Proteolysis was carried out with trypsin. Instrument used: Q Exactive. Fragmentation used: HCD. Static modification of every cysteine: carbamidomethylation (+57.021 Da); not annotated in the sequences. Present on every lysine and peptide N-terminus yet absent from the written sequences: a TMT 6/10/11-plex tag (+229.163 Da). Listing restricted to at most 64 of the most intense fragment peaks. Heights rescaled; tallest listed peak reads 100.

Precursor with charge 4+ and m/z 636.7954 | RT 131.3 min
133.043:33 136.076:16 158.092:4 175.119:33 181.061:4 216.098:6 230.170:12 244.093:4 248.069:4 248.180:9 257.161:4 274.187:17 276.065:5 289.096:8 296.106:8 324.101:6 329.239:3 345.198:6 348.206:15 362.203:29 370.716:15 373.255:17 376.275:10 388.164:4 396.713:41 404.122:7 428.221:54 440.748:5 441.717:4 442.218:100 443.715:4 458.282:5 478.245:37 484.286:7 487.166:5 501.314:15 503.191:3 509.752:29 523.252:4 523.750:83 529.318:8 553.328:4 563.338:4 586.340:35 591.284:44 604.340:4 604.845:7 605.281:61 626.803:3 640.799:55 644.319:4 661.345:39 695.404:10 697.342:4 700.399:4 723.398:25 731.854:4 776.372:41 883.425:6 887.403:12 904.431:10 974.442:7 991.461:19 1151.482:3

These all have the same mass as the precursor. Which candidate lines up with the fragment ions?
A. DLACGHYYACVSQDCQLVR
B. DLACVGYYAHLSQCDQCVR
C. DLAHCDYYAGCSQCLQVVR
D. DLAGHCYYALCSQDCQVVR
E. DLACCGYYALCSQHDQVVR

DLAGHCYYALCSQDCQVVR, listed as D.

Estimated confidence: 99%
Peak assignments: 133.043 (Imm-C(cam)); 136.076 (Imm-Y); 158.092 (y1-NH3); 175.119 (y1); 216.098 (int SQ); 230.170 (whole tag); 244.093 (int QD); 248.069 (int CS); 257.161 (y2-NH3); 274.187 (y2); 276.065 (int DC); 289.096 (int CQ); 296.106 (int CY-CO); 324.101 (int CY); 345.198 (b1); 362.203 (b5^2); 373.255 (y3); 388.164 (int CQV); 404.122 (int QDC); 442.218 (b6^2); 443.715 (y7-H2O^2); 458.282 (b2); 484.286 (y4-NH3); 487.166 (int CYY); 501.314 (y4); 503.191 (int DCQV); 523.750 (b7^2); 529.318 (b3); 586.340 (b4); 605.281 (b8^2); 640.799 (b9^2); 644.319 (y5-NH3); 661.345 (y5); 695.404 (a5); 697.342 (b10^2); 723.398 (b5); 776.372 (y6); 883.425 (b6); 887.403 (y7-NH3); 904.431 (y7); 974.442 (y8-NH3); 991.461 (y8); 1151.482 (y9)